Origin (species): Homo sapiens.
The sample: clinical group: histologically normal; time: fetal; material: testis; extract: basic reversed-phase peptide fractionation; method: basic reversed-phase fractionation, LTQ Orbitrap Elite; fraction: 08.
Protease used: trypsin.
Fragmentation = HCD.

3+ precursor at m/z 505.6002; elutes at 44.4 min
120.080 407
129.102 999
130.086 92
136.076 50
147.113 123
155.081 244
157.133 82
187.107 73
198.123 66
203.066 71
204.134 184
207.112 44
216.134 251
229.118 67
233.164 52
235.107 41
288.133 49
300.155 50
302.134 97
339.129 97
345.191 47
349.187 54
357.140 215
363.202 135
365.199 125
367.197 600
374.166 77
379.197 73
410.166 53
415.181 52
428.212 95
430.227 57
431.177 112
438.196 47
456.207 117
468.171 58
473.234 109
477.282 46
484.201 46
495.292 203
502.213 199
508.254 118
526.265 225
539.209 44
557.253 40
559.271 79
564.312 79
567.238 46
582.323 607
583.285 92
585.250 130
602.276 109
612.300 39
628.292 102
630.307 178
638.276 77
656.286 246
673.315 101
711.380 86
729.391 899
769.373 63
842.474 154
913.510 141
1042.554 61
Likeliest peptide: [+43.0058]-KSDVEAIFSKYGK, very strong, 99%
PTMs: carbamylation on the N-terminus; Molecular formula: C68H107N17O22; Calculated monoisotopic mass: 1513.7777 Da; Mass error: +0.7 ppm; Intensity explained: 80%; Residues the ladder does not order: K1-D3
Fragment annotation:
120.080 407 immonium F
129.102 999 y1-H2O
130.086 92 y1-NH3
136.076 50 immonium Y
147.113 123 y1
155.081 244 unassigned
157.133 82 unassigned
187.107 73 y2-NH3
198.123 66 int(SK-H2O)
203.066 71 int(SD)
204.134 184 y2
207.112 44 int(FS-CO)
216.134 251 int(SK)
229.118 67 int(VE)
233.164 52 unassigned
235.107 41 int(FS)
288.133 49 unassigned
300.155 50 int(VEA)
302.134 97 int(SDV)
339.129 97 unassigned
345.191 47 int(FSK-H2O)
349.187 54 y3-H2O
357.140 215 b3-NH3
363.202 135 int(FSK)
365.199 125 y6++
367.197 600 y3
374.166 77 b3
379.197 73 int(SKY)
410.166 53 unassigned
415.181 52 int(DVEA)
428.212 95 unassigned
430.227 57 unassigned
431.177 112 int(SDVE)
438.196 47 unassigned
456.207 117 b4-NH3
468.171 58 unassigned
473.234 109 b4
477.282 46 y4-H2O
484.201 46 unassigned
495.292 203 y4
502.213 199 unassigned
508.254 118 unassigned
526.265 225 int(FSKY)
539.209 44 unassigned
557.253 40 unassigned
559.271 79 unassigned
564.312 79 y5-H2O
567.238 46 unassigned
582.323 607 y5
583.285 92 unassigned
585.250 130 b5-NH3
602.276 109 b5
612.300 39 unassigned
628.292 102 unassigned
630.307 178 unassigned
638.276 77 unassigned
656.286 246 b6-NH3
673.315 101 b6
711.380 86 y6-H2O
729.391 899 y6
769.373 63 b7-NH3
842.474 154 y7
913.510 141 y8
1042.554 61 y9